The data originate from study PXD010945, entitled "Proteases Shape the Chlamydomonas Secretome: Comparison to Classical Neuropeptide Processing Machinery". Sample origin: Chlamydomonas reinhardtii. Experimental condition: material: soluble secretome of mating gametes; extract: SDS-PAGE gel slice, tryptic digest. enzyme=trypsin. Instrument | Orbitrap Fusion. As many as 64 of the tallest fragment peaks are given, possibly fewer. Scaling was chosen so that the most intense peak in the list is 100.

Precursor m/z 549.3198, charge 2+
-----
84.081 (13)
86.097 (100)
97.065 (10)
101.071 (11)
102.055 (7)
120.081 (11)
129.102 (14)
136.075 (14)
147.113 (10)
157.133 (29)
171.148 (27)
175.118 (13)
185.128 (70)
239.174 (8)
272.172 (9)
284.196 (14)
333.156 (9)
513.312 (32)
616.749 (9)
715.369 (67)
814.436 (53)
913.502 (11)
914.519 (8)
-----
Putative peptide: LAVVSDQLPR
Confidence: 0.99
Other contenders: none close
Monoisotopic mass: 1096.6241 Da; Taxon: Chlamydomonas reinhardtii
Fragment ions: y1 (175.118), y2 (272.172), y4 (513.312), y6 (715.369), y7 (814.436), y8 (913.502), b2 (185.128), b3 (284.196), a2 (157.133), imm. L/I (86.097), imm. Q (101.071)